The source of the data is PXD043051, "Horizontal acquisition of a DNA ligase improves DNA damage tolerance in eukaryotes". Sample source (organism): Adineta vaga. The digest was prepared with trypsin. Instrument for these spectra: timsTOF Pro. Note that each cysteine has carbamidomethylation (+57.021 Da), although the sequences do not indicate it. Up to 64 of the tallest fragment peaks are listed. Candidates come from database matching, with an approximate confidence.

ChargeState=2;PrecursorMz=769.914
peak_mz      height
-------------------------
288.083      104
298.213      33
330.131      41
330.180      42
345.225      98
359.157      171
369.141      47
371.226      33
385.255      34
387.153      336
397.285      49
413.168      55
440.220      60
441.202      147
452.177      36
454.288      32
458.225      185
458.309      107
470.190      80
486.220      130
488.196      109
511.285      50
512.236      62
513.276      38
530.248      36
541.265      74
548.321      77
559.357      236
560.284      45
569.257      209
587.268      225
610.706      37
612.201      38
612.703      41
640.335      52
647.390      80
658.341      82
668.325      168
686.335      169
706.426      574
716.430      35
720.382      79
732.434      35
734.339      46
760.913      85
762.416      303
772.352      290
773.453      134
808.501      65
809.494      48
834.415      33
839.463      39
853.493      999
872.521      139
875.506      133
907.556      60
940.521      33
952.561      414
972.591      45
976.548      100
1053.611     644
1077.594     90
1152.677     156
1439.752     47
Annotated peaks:
853.493,y7
1053.611,y9
706.426,y6
952.561,y8
387.153,b4
559.357,y5
587.268,b6
569.257,b6-H2O
458.225,a5
359.157,a4
686.335,b7
668.325,b7-H2O
1152.677,y10
486.220,b5
458.309,y4
288.083,internal GN(+0.98)D
345.225,y3
760.913,prec-H2O^2
658.341,a7
720.382,y13^2
369.141,b4-H2O
1439.752,y13
330.131,internal N(+0.98)DV
Peptide matches:
- VGN(+0.98)DVTVFFTLLGR, probable, 95%
Molecular formula: C71H111N17O21
Monoisotopic mass: 1537.8140 Da
Bond coverage: 9 of 13
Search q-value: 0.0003
Measured neutral mass: 1537.813 Da